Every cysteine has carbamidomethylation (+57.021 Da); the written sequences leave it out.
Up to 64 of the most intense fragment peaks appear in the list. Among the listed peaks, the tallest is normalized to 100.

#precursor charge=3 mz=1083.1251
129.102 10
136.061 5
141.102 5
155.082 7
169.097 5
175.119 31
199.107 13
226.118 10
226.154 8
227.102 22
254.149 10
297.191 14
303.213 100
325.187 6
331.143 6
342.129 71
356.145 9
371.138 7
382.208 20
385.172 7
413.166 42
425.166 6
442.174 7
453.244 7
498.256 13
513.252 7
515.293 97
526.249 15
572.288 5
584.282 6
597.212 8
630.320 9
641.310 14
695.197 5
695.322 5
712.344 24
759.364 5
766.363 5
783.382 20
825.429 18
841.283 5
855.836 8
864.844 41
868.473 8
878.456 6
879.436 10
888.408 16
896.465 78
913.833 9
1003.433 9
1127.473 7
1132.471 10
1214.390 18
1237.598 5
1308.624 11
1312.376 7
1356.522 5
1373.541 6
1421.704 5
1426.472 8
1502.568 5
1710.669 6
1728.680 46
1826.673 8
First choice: APGVQMQAIPEDAIPEES(ph)GDEDEEDPDKR
Match probability: 0.99
Runners-up: none
Mods: phosphorylation on S18 | Monoisotopic mass: 3246.3548 Da | Share of listed intensity explained: 84% | Bonds covered: 19 of 28 | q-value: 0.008 | Source protein: Histone deacetylase 1 (Hdac1, O09106) | Taxon: Mus musculus | Neutral mass: 3246.353 Da | Termini: one end was not made by the enzyme | Residues whose order the peaks leave open: A1-P2, P10-D12, P15-D20, P26-D27
Peaks accounted for:
129.102 10 <unknown>
136.061 5 <unknown>
141.102 5 <a2>
155.082 7 <int. PG>
169.097 5 <b2>
175.119 31 <y1>
199.107 13 <int. PE-CO>
226.118 10 <b3>
226.154 8 <unknown>
227.102 22 <int. PE>
254.149 10 <int. PGV>
297.191 14 <a4>
303.213 100 <y2>
325.187 6 <b4>
331.143 6 <int. MQA>
342.129 71 <int. PED>
356.145 9 <int. PEE>
371.138 7 <unknown>
382.208 20 <int. PGVQ>
385.172 7 <unknown>
413.166 42 <int. PEDA>
425.166 6 <unknown>
442.174 7 <unknown>
453.244 7 <b5>
498.256 13 <unknown>
513.252 7 <int. PGVQM>
515.293 97 <y4>
526.249 15 <int. PEDAI>
572.288 5 <unknown>
584.282 6 <b6>
597.212 8 <unknown>
630.320 9 <y5>
641.310 14 <int. PGVQMQ>
695.197 5 <unknown>
695.322 5 <b7-NH3>
712.344 24 <b7>
759.364 5 <y6>
766.363 5 <unknown>
783.382 20 <b8>
825.429 18 <unknown>
841.283 5 <unknown>
855.836 8 <unknown>
864.844 41 <y15-H3PO4²⁺>
868.473 8 <a9>
878.456 6 <b9-H2O>
879.436 10 <b9-NH3>
888.408 16 <y7>
896.465 78 <b9>
913.833 9 <y15²⁺>
1003.433 9 <y8>
1127.473 7 <y20-H3PO4²⁺>
1132.471 10 <y9>
1214.390 18 <unknown>
1237.598 5 <b12>
1308.624 11 <b13>
1312.376 7 <unknown>
1356.522 5 <unknown>
1373.541 6 <y12-H3PO4>
1421.704 5 <b14>
1426.472 8 <unknown>
1502.568 5 <unknown>
1710.669 6 <unknown>
1728.680 46 <y15-H3PO4>
1826.673 8 <y15>

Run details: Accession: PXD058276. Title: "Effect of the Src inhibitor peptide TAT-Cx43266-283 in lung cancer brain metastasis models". Sample species: Mus musculus. The sample: extract: phosphopeptides (titanium dioxide enrichment). Cleaved with trypsin. MS/MS acquired on Q Exactive.